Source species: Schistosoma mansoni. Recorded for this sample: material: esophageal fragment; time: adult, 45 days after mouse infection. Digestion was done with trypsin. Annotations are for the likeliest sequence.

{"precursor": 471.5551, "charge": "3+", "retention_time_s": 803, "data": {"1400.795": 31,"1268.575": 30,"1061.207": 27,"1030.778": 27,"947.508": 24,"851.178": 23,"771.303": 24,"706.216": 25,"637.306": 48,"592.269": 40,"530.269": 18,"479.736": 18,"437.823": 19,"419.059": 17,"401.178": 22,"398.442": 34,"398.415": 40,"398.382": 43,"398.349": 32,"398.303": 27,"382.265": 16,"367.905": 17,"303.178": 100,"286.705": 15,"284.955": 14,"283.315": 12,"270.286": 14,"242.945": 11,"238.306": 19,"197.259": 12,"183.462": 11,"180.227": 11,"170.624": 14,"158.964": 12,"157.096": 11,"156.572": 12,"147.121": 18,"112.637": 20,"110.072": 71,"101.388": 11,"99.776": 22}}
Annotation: y(2) = 303.178, imm(H) = 110.072, b(5) = 637.306, y(5) = 592.269, b(3) = 401.178
Ranked matches: {"ERDVHPSSSDQR": "90%"}
PTMs: none; Molecular formula: C55H89N21O23; Calculated mass: 1411.6440 Da; Precursor mass error: -0.4 ppm; Bonds covered: 4 of 11; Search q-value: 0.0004; Measured neutral mass: 1411.643 Da; Stretches of unproven order: E1-D3, V4-H5, P6-S7, S8-D10, Q11-R12